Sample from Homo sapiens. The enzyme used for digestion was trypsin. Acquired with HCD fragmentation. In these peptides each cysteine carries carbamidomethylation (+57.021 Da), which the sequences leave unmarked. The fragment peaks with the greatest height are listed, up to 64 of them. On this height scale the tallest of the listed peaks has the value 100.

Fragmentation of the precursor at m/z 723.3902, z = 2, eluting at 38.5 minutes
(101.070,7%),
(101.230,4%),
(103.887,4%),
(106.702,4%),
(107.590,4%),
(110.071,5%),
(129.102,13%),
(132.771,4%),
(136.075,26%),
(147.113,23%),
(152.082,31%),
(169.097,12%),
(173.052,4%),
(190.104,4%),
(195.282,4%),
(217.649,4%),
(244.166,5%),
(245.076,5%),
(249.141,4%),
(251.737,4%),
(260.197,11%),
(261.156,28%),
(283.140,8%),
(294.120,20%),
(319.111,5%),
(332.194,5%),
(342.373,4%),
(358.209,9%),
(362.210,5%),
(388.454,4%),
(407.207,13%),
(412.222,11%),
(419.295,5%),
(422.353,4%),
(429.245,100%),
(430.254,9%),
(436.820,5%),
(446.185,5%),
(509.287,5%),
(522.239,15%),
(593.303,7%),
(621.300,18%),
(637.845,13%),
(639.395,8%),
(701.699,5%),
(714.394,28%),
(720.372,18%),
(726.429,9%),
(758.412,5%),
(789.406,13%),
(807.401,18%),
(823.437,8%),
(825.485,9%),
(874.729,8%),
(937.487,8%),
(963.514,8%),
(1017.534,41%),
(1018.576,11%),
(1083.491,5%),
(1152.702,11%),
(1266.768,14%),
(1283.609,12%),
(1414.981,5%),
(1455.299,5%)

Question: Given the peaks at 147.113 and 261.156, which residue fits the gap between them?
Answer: The two peaks differ by 114.043; this matches asparagine (N), residue mass 114.043.

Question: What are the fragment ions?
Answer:
* 147.113 = y_1 +K
* 261.156 = y_2 +N
* 332.194 = y_3 +A
* 429.245 = y_4 +P
* 825.485 = y_8
* 294.120 = b_2 +[+42.0106]-HN
* 407.207 = b_3 +L
* 522.239 = b_4 +D
* 621.300 = b_5 +V
* 720.372 = b_6 +V
* 807.401 = b_7 +S
* 1017.534 = b_9 +PI
* 129.102 = y_1-H2O
* 412.222 = y_4-NH3
* 152.082 = a_1
* 593.303 = a_5
* 714.394 = prec-H2O 2+
* 169.097 = int. PA
* 283.140 = int. PAN
* 110.071 = immonium H

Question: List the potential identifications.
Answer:
1. [+42.0106]-HNLDVVSPIPANK	0.99

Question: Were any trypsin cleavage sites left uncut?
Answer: Missed cleavages: none.

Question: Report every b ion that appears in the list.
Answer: b2, b3, b4, b5, b6, b7 and b9.